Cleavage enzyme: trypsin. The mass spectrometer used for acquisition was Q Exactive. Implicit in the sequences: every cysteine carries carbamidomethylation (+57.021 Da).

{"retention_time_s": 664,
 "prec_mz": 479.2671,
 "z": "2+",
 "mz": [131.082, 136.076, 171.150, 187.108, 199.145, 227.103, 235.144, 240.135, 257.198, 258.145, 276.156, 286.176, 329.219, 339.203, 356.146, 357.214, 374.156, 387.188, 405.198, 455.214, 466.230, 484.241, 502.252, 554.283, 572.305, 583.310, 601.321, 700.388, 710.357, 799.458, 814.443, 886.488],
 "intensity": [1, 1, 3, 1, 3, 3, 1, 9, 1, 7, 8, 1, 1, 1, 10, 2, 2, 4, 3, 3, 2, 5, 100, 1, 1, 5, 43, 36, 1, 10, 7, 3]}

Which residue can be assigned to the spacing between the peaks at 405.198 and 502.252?
The step is 97.054; proline (P) has residue mass 97.053 and matches it.

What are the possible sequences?
ASVVVPEEK - near certain

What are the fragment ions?
mz,ion
131.082,a2
171.150,int(VV-CO)
187.108,int(SV)
199.145,int(VV)
227.103,int(PE)
240.135,b3-H2O
258.145,b3
276.156,y2
286.176,int(SVV)
329.219,a4
339.203,b4-H2O
356.146,int(PEE)
357.214,b4
387.188,y3-H2O
405.198,y3
455.214,int(VPEE)
484.241,y4-H2O
502.252,y4
583.310,y5-H2O
601.321,y5
700.388,y6
799.458,y7
886.488,y8

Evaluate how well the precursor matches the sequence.
With a calculated m/z of 479.2662, the error comes to +1.9 ppm.

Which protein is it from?
Exostosin-2 (EXT2, Q93063), residues 361 to 369.

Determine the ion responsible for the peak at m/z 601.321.
m/z 601.321 is due to y5, that is, the last 5 residues (VPEEK), charge 1+.

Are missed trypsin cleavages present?
It has none.